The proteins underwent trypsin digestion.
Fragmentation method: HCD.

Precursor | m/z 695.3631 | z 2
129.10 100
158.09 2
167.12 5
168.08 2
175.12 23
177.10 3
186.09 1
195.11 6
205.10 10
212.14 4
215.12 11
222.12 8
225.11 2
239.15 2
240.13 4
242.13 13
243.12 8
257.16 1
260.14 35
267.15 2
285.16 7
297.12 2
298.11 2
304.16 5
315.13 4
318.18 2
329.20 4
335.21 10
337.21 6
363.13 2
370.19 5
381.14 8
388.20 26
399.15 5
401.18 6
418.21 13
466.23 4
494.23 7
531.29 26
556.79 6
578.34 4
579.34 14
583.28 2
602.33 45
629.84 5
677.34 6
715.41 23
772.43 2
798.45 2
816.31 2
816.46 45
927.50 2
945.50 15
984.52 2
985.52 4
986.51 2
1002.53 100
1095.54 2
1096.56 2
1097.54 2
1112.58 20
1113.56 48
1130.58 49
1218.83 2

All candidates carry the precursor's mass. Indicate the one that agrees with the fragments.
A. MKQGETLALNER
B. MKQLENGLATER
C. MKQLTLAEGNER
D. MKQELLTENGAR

Selected: A, MKQGETLALNER. b and y ions matched to peaks: 13 for A, 8 for B, 10 for C and 6 for D.

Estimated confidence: high
Fragment matches: 175.12 = y1, 304.16 = y2, 418.21 = y3, 531.29 = y4, 602.33 = y5, 715.41 = y6, 816.46 = y7, 945.50 = y8, 1002.53 = y9, 1130.58 = y10, 629.84 = y11 2+, 260.14 = b2, 388.20 = b3, 158.09 = y1-NH3, 401.18 = y3-NH3, 798.45 = y7-H2O, 927.50 = y8-H2O, 984.52 = y9-H2O, 1112.58 = y10-H2O, 1113.56 = y10-NH3, 556.79 = y10-H2O 2+, 242.13 = b2-H2O, 243.12 = b2-NH3, 370.19 = b3-H2O, 186.09 = int QG, 257.16 = int KQ, 297.12 = int QGE-H2O, 315.13 = int QGE